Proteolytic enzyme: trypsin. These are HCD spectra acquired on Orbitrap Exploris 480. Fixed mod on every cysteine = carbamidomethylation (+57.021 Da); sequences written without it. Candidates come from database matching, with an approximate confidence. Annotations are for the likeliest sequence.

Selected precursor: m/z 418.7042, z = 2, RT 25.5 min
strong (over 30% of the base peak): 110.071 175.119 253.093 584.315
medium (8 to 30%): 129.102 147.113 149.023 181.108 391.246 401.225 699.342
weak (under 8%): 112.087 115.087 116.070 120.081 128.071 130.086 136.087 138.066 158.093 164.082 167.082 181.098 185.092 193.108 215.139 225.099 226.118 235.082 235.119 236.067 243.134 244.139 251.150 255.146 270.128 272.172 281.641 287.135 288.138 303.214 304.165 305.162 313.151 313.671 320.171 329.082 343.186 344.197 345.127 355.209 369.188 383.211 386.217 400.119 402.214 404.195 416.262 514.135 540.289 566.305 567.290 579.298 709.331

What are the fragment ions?
110.071 [Imm-H]; 112.087 [Imm-R-NH3]; 158.093 [y1-NH3]; 175.119 [y1]; 225.099 [a2]; 235.082 [b2-H2O]; 253.093 [b2]; 255.146 [y2-NH3]; 272.172 [y2]; 313.151 [int(PTN)]; 369.188 [y3-NH3]; 386.217 [y3]; 566.305 [y5-H2O]; 567.290 [y5-NH3]; 584.315 [y5]; 699.342 [y6]

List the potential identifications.
HDPTNPR
How sure: 99%